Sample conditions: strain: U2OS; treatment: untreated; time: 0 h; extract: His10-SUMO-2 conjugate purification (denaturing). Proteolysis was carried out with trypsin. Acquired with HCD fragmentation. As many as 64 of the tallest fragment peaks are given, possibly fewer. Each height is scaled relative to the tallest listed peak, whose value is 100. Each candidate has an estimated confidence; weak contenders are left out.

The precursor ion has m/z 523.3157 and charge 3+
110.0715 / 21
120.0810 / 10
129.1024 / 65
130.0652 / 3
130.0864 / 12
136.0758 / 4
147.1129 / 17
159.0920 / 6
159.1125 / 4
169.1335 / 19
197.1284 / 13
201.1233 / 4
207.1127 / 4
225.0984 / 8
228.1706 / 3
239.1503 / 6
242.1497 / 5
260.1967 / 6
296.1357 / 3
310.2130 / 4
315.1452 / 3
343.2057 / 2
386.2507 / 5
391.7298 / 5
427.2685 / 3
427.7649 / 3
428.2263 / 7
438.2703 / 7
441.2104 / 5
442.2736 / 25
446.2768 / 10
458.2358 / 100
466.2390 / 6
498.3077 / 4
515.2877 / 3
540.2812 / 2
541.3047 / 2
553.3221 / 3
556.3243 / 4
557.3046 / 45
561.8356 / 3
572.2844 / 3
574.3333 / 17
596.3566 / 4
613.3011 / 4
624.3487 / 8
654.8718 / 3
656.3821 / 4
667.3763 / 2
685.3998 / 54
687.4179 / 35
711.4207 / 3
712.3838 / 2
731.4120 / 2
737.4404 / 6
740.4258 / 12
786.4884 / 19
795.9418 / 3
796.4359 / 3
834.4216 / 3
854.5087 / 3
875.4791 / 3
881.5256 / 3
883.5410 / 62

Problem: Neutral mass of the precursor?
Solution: 1566.925 Da, calculated as (m/z − 1.00728) × 3.

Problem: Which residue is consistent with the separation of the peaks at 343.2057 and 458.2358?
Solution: Gap of 115.0301 observed, consistent with residue mass 115.0269 for aspartate (D).

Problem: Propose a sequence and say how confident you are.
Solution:
* VRSDVKPVIQWLK 99%

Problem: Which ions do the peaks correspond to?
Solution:
  120.0810 b2-NH3²⁺
  129.1024 y1-H2O
  130.0864 y1-NH3
  147.1129 y1
  159.0920 imm. W
  169.1335 internal PV-CO
  197.1284 internal PV
  228.1706 internal VK
  239.1503 b2-NH3
  242.1497 internal IQ
  260.1967 y2
  310.2130 internal PVI
  315.1452 internal QW
  343.2057 b3
  391.7298 b7²⁺
  428.2263 internal IQW
  438.2703 internal PVIQ
  441.2104 b4-NH3
  442.2736 y7²⁺
  446.2768 y3
  458.2358 b4
  540.2812 b5-NH3
  553.3221 b10-NH3²⁺
  556.3243 y4-H2O
  557.3046 b5
  561.8356 b10²⁺
  574.3333 y4
  624.3487 internal PVIQW
  654.8718 b11²⁺
  685.3998 b6
  687.4179 y5
  711.4207 b12²⁺
  786.4884 y6
  881.5256 b8
  883.5410 y7

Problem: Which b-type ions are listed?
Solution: b3, b4, b5, b6, b7, b8, b10, b11 and b12.